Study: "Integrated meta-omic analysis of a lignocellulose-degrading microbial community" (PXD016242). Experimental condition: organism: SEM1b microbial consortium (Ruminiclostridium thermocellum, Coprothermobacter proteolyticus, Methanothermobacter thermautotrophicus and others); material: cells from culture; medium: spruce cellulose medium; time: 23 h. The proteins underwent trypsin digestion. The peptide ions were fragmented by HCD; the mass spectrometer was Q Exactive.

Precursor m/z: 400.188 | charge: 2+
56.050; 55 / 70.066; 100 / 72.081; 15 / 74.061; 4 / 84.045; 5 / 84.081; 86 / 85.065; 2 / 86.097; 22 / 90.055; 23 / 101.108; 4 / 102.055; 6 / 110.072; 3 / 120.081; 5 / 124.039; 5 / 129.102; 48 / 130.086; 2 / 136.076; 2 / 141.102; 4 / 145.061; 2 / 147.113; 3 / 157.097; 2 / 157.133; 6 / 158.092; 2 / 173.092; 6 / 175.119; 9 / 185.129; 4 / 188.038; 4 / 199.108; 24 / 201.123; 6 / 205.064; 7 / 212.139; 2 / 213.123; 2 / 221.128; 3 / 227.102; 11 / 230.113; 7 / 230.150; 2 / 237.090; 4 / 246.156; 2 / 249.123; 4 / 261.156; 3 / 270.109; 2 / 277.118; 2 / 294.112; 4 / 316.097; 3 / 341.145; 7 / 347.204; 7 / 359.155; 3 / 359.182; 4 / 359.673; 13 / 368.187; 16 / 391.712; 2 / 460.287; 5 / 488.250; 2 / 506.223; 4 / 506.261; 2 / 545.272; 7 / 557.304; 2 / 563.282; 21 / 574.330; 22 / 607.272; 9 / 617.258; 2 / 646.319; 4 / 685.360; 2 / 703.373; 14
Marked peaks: y1 at 90.055 | y2 at 237.090 | y3 at 294.112 | b2 at 230.150 | b4 at 506.261 | b5 at 563.282 | y2-CH4SO at 173.092 | y3-CH4SO at 230.113 | y4-CH4SO at 359.155 | y5-CH4SO at 506.223 | y6-CH4SO at 607.272 | b2-H2O at 212.139 | b2-NH3 at 213.123 | b4-H2O at 488.250 | b5-H2O at 545.272 | b6-CH4SO at 646.319 | a1 at 101.108 | precursor-CH4SO^2 at 368.187 | imm. T at 74.061 | imm. E-H2O at 84.045 | imm. K-NH3 at 84.081 | imm. E at 102.055 | imm. F at 120.081
First choice: KTFEGM[+15.9949]A [0.90]
Modifications: oxidation on M6; Chemical formula: C34H54N8O12S; Share of listed intensity explained: 34%; Cleavages seen: 4 of 6; From protein: Isocitrate dehydrogenase [NADP] (Cthe_0285, A3DC45); Location: 396-402; Stretches of unproven order: K1-T2, F3-E4